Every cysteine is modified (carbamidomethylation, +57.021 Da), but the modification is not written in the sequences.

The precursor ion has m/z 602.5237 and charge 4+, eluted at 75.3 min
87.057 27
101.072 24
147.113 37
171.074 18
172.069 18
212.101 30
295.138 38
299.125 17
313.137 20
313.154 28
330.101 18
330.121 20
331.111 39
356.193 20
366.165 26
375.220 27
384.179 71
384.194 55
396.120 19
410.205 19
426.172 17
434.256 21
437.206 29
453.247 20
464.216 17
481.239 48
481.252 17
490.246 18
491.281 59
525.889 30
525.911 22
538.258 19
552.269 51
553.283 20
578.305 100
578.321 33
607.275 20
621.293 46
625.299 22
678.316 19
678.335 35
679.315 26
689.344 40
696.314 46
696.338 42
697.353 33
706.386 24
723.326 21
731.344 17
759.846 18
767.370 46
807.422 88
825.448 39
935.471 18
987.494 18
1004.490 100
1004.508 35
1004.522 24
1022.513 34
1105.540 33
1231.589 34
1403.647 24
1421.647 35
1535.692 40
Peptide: unknown

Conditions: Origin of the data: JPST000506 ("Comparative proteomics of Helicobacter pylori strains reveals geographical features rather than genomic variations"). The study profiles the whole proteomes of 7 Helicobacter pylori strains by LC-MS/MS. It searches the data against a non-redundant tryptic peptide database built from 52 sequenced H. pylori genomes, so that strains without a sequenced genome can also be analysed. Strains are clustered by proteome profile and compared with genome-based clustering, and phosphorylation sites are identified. Sample conditions: organism: Helicobacter pylori. Enzyme: trypsin.